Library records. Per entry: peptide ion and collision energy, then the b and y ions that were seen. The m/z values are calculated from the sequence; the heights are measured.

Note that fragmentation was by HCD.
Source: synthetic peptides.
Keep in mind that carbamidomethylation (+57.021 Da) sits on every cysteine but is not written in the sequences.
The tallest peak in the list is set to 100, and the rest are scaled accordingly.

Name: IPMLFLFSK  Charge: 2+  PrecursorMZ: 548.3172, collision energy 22
mz 147.113 abund 1 (y1)
mz 211.144 abund 7 (b2)
mz 234.145 abund 1 (y2)
mz 342.185 abund 2 (b3)
mz 381.213 abund 1 (y3)
mz 443.249 abund 2 (y7++)
mz 455.269 abund 2 (b4)
mz 491.775 abund 100 (y8++)
mz 494.297 abund 1 (y4)
mz 602.337 abund 1 (b5)
mz 641.366 abund 5 (y5)
mz 715.421 abund 1 (b6)
mz 754.450 abund 6 (y6)
mz 862.490 abund 1 (b7)
mz 885.490 abund 13 (y7)
mz 982.543 abund 15 (y8)

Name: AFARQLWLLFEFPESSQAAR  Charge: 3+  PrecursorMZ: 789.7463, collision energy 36
mz 175.119 abund 14 (y1)
mz 219.113 abund 7 (b2)
mz 246.156 abund 2 (y2)
mz 317.193 abund 3 (y3)
mz 437.240 abund 7 (b7++)
mz 445.252 abund 4 (y4)
mz 446.251 abund 5 (b4)
mz 493.782 abund 9 (b8++)
mz 496.743 abund 2 (y9++)
mz 532.284 abund 6 (y5)
mz 550.324 abund 3 (b9++)
mz 561.265 abund 1 (y10++)
mz 574.310 abund 2 (b5)
mz 619.316 abund 30 (y6)
mz 623.858 abund 1 (b10++)
mz 687.394 abund 12 (b6)
mz 747.883 abund 1 (y13++)
mz 748.358 abund 17 (y7)
mz 845.411 abund 100 (y8)
mz 873.473 abund 24 (b7)
mz 986.557 abund 33 (b8)
mz 992.480 abund 22 (y9)
mz 1099.641 abund 23 (b9)
mz 1121.522 abund 11 (y10)
mz 1246.709 abund 3 (b10)
mz 1268.591 abund 12 (y11)
mz 1375.752 abund 14 (b11)
mz 1381.675 abund 2 (y12)
mz 1522.821 abund 1 (b12)

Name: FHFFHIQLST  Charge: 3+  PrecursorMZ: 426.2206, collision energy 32
mz 120.066 abund 61 (y1)
mz 207.098 abund 5 (y2)
mz 285.135 abund 100 (b2)
mz 358.669 abund 32 (b5++)
mz 415.211 abund 16 (b6++)
mz 432.203 abund 63 (b3)
mz 479.240 abund 57 (b7++)
mz 496.764 abund 5 (y8++)
mz 579.271 abund 10 (b4)
mz 716.330 abund 54 (b5)
mz 829.414 abund 28 (b6)
mz 957.473 abund 6 (b7)

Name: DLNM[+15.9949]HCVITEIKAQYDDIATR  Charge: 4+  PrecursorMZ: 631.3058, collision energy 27
mz 175.119 abund 3 (y1)
mz 229.118 abund 12 (b2)
mz 230.648 abund 2 (y4++)
mz 276.167 abund 4 (y2)
mz 343.161 abund 1 (b3)
mz 347.204 abund 20 (y3)
mz 394.147 abund 3 (b6++)
mz 427.206 abund 1 (y7++)
mz 443.681 abund 12 (b7++)
mz 460.288 abund 11 (y4)
mz 490.197 abund 1 (b4)
mz 500.223 abund 5 (b8++)
mz 508.595 abund 3 (y13+++)
mz 546.290 abund 3 (y14+++)
mz 550.747 abund 5 (b9++)
mz 575.315 abund 13 (y5)
mz 590.801 abund 12 (y10++)
mz 615.268 abund 1 (b10++)
mz 627.255 abund 2 (b5)
mz 647.344 abund 21 (y11++)
mz 678.342 abund 5 (y17+++)
mz 690.342 abund 9 (y6)
mz 711.865 abund 17 (y12++)
mz 727.354 abund 6 (y18+++)
mz 735.858 abund 1 (b12++)
mz 762.389 abund 100 (y13++)
mz 765.368 abund 35 (y19+++)
mz 787.286 abund 6 (b6)
mz 818.931 abund 27 (y14++)
mz 835.405 abund 3 (b14++)
mz 853.405 abund 8 (y7)
mz 868.465 abund 3 (y15++)
mz 886.355 abund 29 (b7)
mz 948.480 abund 1 (y16++)
mz 974.451 abund 1 (b16++)
mz 981.464 abund 6 (y8)
mz 999.439 abund 6 (b8)
mz 1017.010 abund 2 (y17++)
mz 1031.964 abund 6 (b17++)
mz 1052.501 abund 13 (y9)
mz 1180.596 abund 4 (y10)
mz 1229.529 abund 1 (b10)
mz 1293.680 abund 1 (y11)
mz 1342.613 abund 1 (b11)

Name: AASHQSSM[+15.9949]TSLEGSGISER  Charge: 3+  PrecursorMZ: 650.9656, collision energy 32
mz 143.081 abund 5 (b2)
mz 175.119 abund 11 (y1)
mz 391.194 abund 24 (y3)
mz 408.669 abund 8 (b8++)
mz 495.231 abund 7 (b5)
mz 502.709 abund 9 (b10++)
mz 504.278 abund 8 (y4)
mz 561.299 abund 26 (y5)
mz 582.263 abund 7 (b6)
mz 641.801 abund 14 (y12++)
mz 648.331 abund 19 (y6)
mz 652.283 abund 9 (b13++)
mz 669.295 abund 10 (b7)
mz 705.353 abund 100 (y7)
mz 834.395 abund 77 (y8)
mz 947.479 abund 38 (y9)
mz 1004.410 abund 7 (b10)
mz 1034.511 abund 8 (y10)
mz 1117.494 abund 7 (b11)

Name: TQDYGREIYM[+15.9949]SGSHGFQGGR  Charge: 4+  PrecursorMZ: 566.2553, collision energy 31
mz 175.119 abund 7 (y1)
mz 230.114 abund 26 (b2)
mz 232.140 abund 1 (y2)
mz 289.162 abund 5 (y3)
mz 345.140 abund 7 (b3)
mz 379.688 abund 12 (y7++)
mz 417.220 abund 6 (y4)
mz 423.204 abund 3 (y8++)
mz 425.688 abund 1 (b7++)
mz 433.856 abund 3 (y12+++)
mz 451.715 abund 6 (y9++)
mz 495.231 abund 14 (y10++)
mz 564.289 abund 11 (y5)
mz 568.749 abund 11 (y11++)
mz 585.606 abund 15 (y16+++)
mz 621.310 abund 27 (y6)
mz 639.960 abund 33 (y17+++)
mz 650.280 abund 10 (y12++)
mz 678.302 abund 100 (y18+++)
mz 709.306 abund 3 (b12++)
mz 720.989 abund 14 (y19+++)
mz 721.326 abund 16 (b6)
mz 758.369 abund 9 (y7)
mz 771.344 abund 1 (y14++)
mz 845.401 abund 4 (y8)
mz 850.369 abund 1 (b7)
mz 902.423 abund 2 (y9)
mz 963.453 abund 3 (b8)
mz 989.455 abund 3 (y10)

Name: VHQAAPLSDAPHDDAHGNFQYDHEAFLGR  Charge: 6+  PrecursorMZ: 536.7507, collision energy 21
mz 175.119 abund 2 (y1)
mz 218.619 abund 9 (b4++)
mz 237.135 abund 12 (b2)
mz 254.137 abund 34 (b5++)
mz 302.664 abund 29 (b6++)
mz 345.224 abund 2 (y3)
mz 359.206 abund 2 (b7++)
mz 365.193 abund 13 (b3)
mz 436.230 abund 89 (b4)
mz 492.293 abund 3 (y4)
mz 507.267 abund 100 (b5)
mz 518.576 abund 2 (y13+++)
mz 554.265 abund 4 (y9++)
mz 563.330 abund 6 (y5)
mz 587.941 abund 21 (y15+++)
mz 626.284 abund 51 (y16+++)
mz 664.626 abund 3 (y17+++)
mz 691.828 abund 2 (y11++)
mz 692.373 abund 7 (y6)
mz 710.312 abund 3 (y18+++)
mz 742.663 abund 14 (y19+++)
mz 748.849 abund 2 (y12++)
mz 766.342 abund 8 (y20+++)
mz 777.360 abund 6 (y13++)
mz 804.684 abund 4 (y21+++)
mz 833.695 abund 30 (y22+++)
mz 860.395 abund 4 (b17++)
mz 871.390 abund 10 (y23+++)
mz 1113.491 abund 2 (y19++)